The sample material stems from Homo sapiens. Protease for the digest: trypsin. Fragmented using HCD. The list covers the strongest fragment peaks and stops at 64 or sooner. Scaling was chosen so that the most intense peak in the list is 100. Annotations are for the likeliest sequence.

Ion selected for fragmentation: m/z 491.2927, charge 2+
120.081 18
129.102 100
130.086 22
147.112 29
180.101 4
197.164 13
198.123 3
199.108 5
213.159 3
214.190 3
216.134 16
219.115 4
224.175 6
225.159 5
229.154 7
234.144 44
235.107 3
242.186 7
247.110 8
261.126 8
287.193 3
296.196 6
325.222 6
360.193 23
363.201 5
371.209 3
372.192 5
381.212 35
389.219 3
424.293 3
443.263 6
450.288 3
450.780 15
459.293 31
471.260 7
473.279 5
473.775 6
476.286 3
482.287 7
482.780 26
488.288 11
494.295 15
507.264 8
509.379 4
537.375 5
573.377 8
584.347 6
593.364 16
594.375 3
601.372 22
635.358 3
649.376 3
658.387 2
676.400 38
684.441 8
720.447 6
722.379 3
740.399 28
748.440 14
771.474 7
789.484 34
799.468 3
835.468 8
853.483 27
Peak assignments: 147.11 = y1 +K, 234.14 = y2 +S, 381.21 = y3 +F, 494.30 = y4 +I, 593.36 = y5 +V, 740.40 = y6 +M[Oxidation], 853.48 = y7 +L, 242.19 = b2 +KL, 389.22 = b3 +M[Oxidation], 488.29 = b4 +V, 601.37 = b5 +I, 748.44 = b6 +F, 835.47 = b7 +S, 129.10 = y1-H2O, 130.09 = y1-NH3, 216.13 = y2-H2O, 363.20 = y3-H2O, 476.29 = y4-H2O, 676.40 = y6-CH4SO, 789.48 = y7-CH4SO, 224.18 = b2-H2O, 225.16 = b2-NH3, 325.22 = b3-CH4SO, 371.21 = b3-H2O, 372.19 = b3-NH3, 424.29 = b4-CH4SO, 471.26 = b4-NH3, 537.38 = b5-CH4SO, 584.35 = b5-NH3, 684.44 = b6-CH4SO, 771.47 = b7-CH4SO, 214.19 = a2, 573.38 = a5, 720.45 = a6, 459.29 = prec-CH4SO 2+, 482.29 = prec-H2O 2+, 482.78 = prec-NH3 2+, 213.16 = internal VI, 219.12 = internal M[Oxidation]V-CO, 235.11 = internal FS, 247.11 = internal M[Oxidation]V, 261.13 = internal LM[Oxidation], 360.19 = internal LM[Oxidation]V, 473.28 = internal LM[Oxidation]VI, 507.26 = internal M[Oxidation]VIF, 120.08 = immonium F
Interpretation: KLM[Oxidation]VIFSK
P(correct): 0.99
Theoretical neutral mass: 980.5729 Da
Precursor error: -2.1 ppm
Intensity explained: 88%
Backbone bonds with an ion: 7 of 7
Organism: Homo sapiens